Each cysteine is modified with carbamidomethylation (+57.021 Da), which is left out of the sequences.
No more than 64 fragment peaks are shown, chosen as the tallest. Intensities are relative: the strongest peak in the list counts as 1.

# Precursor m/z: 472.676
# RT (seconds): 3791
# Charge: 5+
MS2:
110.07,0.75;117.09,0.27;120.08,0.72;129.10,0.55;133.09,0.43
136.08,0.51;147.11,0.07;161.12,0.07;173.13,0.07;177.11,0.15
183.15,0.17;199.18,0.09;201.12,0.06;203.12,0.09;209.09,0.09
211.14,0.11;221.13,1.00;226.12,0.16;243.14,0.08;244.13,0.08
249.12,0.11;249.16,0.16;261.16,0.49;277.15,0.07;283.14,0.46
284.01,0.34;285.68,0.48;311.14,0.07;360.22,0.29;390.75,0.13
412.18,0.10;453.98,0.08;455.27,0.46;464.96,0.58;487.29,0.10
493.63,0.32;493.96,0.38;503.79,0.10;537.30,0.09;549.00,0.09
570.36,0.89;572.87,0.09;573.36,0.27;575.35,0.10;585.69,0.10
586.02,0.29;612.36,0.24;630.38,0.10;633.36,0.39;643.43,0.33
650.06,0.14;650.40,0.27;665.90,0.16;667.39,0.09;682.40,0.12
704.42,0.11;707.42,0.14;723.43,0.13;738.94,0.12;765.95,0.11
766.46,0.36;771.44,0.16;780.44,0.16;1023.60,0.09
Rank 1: TFYLIKDIRFLLHEPIVNK
Confidence in the match: very high, 99%
Modified residues: none | Chemical formula: C114H179N27O27 | Calculated monoisotopic mass: 2358.3464 Da | Protein match: Pescadillo homolog (PES1, O00541) | Residues: 63-81 | Taxon: Homo sapiens | Measured neutral mass: 2358.344 Da
Ions assigned: 110.07 is imm. H; 120.08 is imm. F; 129.10 is y1-H2O; 136.08 is imm. Y; 147.11 is y1; 183.15 is internal PI-CO; 211.14 is internal PI; 221.13 is a2; 243.14 is y2-H2O; 244.13 is y2-NH3; 249.12 is b2; 249.16 is internal YL-CO; 261.16 is y2; 277.15 is internal YL; 283.14 is internal FY-CO; 285.68 is y5(2+); 311.14 is internal FY; 360.22 is y3; 412.18 is b3; 493.63 is y12(3+); 493.96 is y12(3+) isotope; 537.30 is internal FYLI; 570.36 is y5; 612.36 is y15(3+); 650.06 is y16(3+); 650.40 is y16(3+) isotope; 667.39 is b16(3+); 704.42 is y17(3+); 766.46 is b6

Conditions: Origin (species): Homo sapiens. Protein cleavage by trypsin. Fragmented by HCD.